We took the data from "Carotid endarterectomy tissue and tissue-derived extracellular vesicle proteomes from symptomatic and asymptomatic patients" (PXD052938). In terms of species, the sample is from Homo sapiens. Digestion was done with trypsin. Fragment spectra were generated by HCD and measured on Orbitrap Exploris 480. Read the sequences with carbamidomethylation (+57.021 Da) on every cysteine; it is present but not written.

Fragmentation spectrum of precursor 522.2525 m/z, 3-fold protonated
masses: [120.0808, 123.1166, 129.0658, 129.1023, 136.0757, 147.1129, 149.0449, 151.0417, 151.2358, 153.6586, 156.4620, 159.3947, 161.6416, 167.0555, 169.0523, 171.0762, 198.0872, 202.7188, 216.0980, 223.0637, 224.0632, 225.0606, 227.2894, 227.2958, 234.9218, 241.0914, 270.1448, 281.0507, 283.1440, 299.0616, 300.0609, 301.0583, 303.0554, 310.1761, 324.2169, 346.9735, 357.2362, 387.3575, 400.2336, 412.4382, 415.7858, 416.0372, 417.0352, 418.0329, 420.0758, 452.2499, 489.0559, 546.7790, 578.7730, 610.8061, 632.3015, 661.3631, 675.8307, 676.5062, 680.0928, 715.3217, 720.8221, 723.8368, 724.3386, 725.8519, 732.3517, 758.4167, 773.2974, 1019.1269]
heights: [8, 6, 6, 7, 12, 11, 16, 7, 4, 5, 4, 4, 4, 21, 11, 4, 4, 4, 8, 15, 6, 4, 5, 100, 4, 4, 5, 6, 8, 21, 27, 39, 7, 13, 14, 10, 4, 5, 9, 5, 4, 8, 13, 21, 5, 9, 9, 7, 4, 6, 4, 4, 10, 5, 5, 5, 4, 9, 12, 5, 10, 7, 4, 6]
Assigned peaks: 129.1023 is y1-H2O, 136.0757 is immonium Y, 147.1129 is y1, 198.0872 is b2-H2O, 216.0980 is b2, 310.1761 is y2, 452.2499 is y4, 546.7790 is y9²⁺, 610.8061 is y10²⁺, 723.8368 is y12-NH3²⁺, 724.3386 is y12-NH3²⁺ M+1, 732.3517 is y12²⁺
Proposed peptides: {"TNEQM(ox)H(ox)QLVAAYK": "40%"}